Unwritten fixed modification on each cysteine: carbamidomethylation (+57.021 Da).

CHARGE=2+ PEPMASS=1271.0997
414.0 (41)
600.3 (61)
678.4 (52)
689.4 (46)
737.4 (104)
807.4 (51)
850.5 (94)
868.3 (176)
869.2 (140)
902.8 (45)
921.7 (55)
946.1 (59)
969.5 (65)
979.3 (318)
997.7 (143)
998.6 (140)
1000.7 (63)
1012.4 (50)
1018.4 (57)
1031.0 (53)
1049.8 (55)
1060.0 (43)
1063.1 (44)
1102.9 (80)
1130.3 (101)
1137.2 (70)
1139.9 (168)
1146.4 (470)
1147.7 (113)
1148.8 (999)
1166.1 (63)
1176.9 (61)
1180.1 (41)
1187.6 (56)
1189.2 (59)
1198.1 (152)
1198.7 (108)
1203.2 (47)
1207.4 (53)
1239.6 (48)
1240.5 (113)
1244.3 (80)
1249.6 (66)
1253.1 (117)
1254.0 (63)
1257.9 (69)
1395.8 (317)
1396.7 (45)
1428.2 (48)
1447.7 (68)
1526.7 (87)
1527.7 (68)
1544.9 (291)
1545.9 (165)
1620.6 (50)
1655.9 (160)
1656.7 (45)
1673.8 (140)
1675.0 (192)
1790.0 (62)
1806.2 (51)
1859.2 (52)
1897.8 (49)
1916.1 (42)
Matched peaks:
y6 737.4
y8 +AL 921.7
y9 +K 1049.8
y13 1447.7
y14 +P 1544.9
y15 +E 1673.8
y21^2+ 1102.9
b9 868.3
b10 +E 997.7
b14 1395.8
b22^2+ 1148.8
b23^2+ +V 1198.1
y14-H2O 1526.7
y15-H2O 1655.9
b7-H2O 678.4
b10-H2O 979.3
b17-NH3 1675.0
a10 969.5
y7 or b9-H2O 850.5
y22^2+ or y10 1146.4
b14 iso1 1396.7
y14 iso1 1545.9
y15-H2O iso1 1656.7
Putative peptide: HLSVATSGDEPGDEPKALSECDVK (prob. 0.99)
PTMs: only the fixed ones
Elemental formula: C105H169N29O42S
Theoretical neutral mass: 2540.1701 Da
Backbone bonds with an ion: 10 of 23
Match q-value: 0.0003
Source protein: Nitrogenase molybdenum-iron protein alpha chain (GGE66_006888, A0A7X0A164)
Location: 34-57
Species: Rhizobium leguminosarum
Measured neutral mass: 2540.185 Da
Residues whose order the peaks leave open: H1-S3, V4-D9, G12-E14, A17-L18, S19-D22

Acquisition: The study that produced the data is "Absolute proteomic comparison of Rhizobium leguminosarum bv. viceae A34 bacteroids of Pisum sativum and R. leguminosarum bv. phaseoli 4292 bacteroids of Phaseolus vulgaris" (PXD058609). Experimental condition: material: root nodule bacteroids. Digest: trypsin. Instrument = LTQ Orbitrap; fragmentation = CID. MS2 resolution: low (0.5 m/z tolerance).